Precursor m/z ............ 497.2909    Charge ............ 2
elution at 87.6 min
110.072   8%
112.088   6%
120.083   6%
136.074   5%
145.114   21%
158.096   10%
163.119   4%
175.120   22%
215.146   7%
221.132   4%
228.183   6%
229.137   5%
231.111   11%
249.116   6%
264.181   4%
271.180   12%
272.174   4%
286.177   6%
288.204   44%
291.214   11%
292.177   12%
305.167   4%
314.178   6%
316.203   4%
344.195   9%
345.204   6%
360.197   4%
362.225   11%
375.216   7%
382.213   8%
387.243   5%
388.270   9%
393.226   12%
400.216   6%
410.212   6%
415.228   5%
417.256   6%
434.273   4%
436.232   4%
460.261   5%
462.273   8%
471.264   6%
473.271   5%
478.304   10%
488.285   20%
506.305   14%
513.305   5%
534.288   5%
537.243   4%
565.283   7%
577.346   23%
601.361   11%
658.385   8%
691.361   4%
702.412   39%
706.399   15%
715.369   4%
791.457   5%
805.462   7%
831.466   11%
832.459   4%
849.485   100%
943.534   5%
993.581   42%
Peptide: [+144.1021]-FTLAELR, 99%
PTMs: an iTRAQ 4-plex tag on the N-terminus
Elemental formula: C43[13C]3H76N11[15N]O12
Explained intensity: 44%
Backbone bonds with an ion: 6 of 6
Protein: Four-carbon acid sugar kinase family protein (DN052_07855, A0A2W1K403)
Precursor neutral mass: 992.567 Da
Order not shown by the fragments: none
Identified fragments:
112.09 → imm(R-NH3)
120.08 → imm(F)
175.12 → y1
264.18 → a1
271.18 → y2-NH3
286.18 → int TLA
288.20 → y2
292.18 → b1
375.22 → b2-H2O
393.23 → b2
400.22 → y3-NH3
471.26 → y4-NH3
488.29 → y4
506.31 → b3
577.35 → b4
601.36 → y5
702.41 → y6
706.40 → b5
993.58 → precursor

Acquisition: The specimen is from Acidithiobacillus ferrooxidans ATCC 53993. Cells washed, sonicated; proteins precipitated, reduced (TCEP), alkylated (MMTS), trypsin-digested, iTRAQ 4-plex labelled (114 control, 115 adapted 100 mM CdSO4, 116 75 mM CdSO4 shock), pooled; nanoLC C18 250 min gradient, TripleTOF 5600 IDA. Sample conditions: strain: ATCC 53993; material: cells; itraq mix: control (114), adapted to 100 mM CdSO4 (115), 60 min shock in 75 mM CdSO4 (116). Peptides were produced with trypsin as the protease. Run on TripleTOF 5600.